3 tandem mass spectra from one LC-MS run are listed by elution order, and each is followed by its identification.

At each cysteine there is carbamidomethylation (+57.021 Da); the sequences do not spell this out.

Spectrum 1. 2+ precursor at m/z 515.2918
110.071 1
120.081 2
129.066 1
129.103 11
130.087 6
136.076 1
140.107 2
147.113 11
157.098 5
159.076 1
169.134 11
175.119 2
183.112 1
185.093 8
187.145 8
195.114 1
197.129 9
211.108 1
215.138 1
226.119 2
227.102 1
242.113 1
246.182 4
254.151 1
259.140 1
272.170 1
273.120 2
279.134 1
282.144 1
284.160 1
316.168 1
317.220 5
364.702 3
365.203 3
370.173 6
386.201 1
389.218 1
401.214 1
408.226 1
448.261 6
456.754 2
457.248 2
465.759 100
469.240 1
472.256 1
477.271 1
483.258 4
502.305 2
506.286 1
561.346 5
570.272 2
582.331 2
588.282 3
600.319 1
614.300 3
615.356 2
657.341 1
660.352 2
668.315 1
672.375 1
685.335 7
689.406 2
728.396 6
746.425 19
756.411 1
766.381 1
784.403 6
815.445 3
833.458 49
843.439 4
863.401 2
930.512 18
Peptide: VPSGQIMAVK - very high
Modifications: none
What each peak is:
mz,ion
129.103,y1-H2O+
130.087,y1-NH3+
147.113,y1+
157.098,PS-CO internal
169.134,a2+
185.093,PS internal
197.129,b2+
242.113,PSG internal
246.182,y2+
273.120,SGQ internal
284.160,b3+
316.168,IMA internal
317.220,y3+
365.203,y7-NH3++
370.173,PSGQ internal
408.226,y8-H2O++
448.261,y4+
456.754,y9-H2O++
457.248,y9-NH3++
465.759,y9++
469.240,b5+
483.258,PSGQI internal
506.286,prec-H2O++
561.346,y5+
582.331,b6+
614.300,PSGQIM internal
672.375,y6-NH3+
689.406,y6+
746.425,y7+
756.411,a8+
784.403,b8+
815.445,y8-H2O+
833.458,y8+
930.512,y9+

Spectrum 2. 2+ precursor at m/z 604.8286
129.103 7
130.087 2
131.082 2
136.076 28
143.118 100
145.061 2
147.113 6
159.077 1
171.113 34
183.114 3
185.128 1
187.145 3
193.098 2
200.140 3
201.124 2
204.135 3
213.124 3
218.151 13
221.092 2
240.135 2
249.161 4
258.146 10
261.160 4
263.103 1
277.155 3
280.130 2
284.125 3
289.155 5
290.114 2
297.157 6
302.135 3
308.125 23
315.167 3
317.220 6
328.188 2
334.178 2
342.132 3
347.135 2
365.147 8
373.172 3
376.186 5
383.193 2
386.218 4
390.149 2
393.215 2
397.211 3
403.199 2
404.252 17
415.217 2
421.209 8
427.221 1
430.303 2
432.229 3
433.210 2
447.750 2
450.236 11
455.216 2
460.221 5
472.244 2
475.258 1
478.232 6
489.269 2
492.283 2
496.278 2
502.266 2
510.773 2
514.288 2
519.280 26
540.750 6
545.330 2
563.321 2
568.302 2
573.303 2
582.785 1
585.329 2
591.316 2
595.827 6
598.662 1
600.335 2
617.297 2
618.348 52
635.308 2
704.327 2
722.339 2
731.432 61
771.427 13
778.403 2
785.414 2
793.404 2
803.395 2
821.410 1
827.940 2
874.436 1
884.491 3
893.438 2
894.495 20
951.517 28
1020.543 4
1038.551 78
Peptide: GISGYLVDSVAK - very high
Modifications: none
What each peak is:
mz,ion
129.103,y1-H2O+
130.087,y1-NH3+
136.076,imm Y
143.118,a2+
145.061,SG internal
147.113,y1+
171.113,b2+
193.098,GY-CO internal
200.140,y2-H2O+
201.124,y2-NH3+
218.151,y2+
221.092,GY internal
240.135,b3-H2O+
249.161,YL-CO internal
258.146,b3+
277.155,YL internal
284.125,VDS-H2O internal
290.114,SGY-H2O internal
297.157,b4-H2O+
302.135,VDS internal
308.125,SGY internal
315.167,b4+
317.220,y3+
328.188,LVD internal
334.178,GYL internal
373.172,DSVA internal
404.252,y4+
415.217,LVDS internal
421.209,ISGY internal
447.750,y8++
450.236,a5+
460.221,b5-H2O+
478.232,b5+
510.773,y10-H2O++
519.280,y5+
563.321,a6+
573.303,b6-H2O+
591.316,b6+
595.827,prec-H2O++
600.335,y6-H2O+
618.348,y6+
731.432,y7+
874.436,b9-H2O+
894.495,y8+
951.517,y9+
1020.543,y10-H2O+
1038.551,y10+

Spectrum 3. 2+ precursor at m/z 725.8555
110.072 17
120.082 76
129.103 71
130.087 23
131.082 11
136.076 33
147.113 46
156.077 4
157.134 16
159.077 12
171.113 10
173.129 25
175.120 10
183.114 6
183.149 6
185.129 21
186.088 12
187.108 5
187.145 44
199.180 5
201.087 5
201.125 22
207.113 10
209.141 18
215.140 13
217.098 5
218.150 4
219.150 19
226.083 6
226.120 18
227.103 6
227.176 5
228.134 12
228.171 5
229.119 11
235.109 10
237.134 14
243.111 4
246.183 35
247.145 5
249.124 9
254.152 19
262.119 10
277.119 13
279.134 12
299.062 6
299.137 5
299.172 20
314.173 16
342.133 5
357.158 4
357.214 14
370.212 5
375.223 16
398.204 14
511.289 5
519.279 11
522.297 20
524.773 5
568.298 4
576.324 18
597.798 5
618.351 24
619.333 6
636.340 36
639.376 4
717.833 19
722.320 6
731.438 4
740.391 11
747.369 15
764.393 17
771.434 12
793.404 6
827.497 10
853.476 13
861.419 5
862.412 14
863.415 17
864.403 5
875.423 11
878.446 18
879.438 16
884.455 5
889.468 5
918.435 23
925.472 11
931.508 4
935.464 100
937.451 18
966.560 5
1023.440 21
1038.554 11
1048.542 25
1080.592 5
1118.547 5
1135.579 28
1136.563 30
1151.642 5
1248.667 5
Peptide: [Acetyl]-CISIGNQNFEVK - very high
Modifications: acetylation on the N-terminus
What each peak is:
mz,ion
120.082,imm F
129.103,y1-H2O+
130.087,y1-NH3+
147.113,y1+
228.171,y2-H2O+
246.183,y2+
357.214,y3-H2O+
375.223,y3+
522.297,y4+
524.773,y9++
568.298,y10++
636.340,y5+
747.369,y6-NH3+
764.393,y6+
861.419,y7-NH3+
878.446,y7+
918.435,y8-NH3+
935.464,y8+
1048.542,y9+
1118.547,y10-NH3+
1135.579,y10+
1248.667,y11+

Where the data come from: Taxon: Homo sapiens. The method of fragmentation was HCD.